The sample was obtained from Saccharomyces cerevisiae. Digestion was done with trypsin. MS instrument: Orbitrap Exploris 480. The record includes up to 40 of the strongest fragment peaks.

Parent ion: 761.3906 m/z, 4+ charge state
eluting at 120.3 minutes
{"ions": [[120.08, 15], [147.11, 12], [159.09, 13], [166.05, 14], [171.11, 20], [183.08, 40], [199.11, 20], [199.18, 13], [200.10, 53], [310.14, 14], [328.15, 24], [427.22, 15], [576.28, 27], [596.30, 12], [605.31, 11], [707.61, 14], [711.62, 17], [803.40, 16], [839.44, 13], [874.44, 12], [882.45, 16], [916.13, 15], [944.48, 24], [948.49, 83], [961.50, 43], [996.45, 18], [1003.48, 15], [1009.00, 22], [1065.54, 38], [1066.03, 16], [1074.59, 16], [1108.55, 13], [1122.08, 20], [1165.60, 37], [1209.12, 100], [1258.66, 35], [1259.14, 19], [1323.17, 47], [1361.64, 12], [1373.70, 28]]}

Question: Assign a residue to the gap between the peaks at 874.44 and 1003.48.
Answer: The gap comes to 129.04. The residue that fits is glutamate (E), residue mass 129.04.

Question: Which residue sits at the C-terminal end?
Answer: Arginine (R)

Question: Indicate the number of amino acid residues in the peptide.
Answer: Residue count: 28.

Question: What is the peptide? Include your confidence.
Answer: AQPTEVSSILEERIKGVSDEANLNETGR - 99%

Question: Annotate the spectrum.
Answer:
171.11	int PT-CO
183.08	b2-NH3
199.11	int PT
200.10	b2
310.14	int PTE-H2O
328.15	int PTE
427.22	int PTEV
576.28	y5
711.62	y26⁴⁺
803.40	y7
839.44	y23³⁺
874.44	y8
882.45	y24³⁺
916.13	y25³⁺
944.48	y17²⁺
948.49	y26³⁺
1003.48	y9
1009.00	y18²⁺
1065.54	y19²⁺
1122.08	y20²⁺
1165.60	y21²⁺
1209.12	y22²⁺
1258.66	y23²⁺
1323.17	y24²⁺
1361.64	y13
1373.70	y25²⁺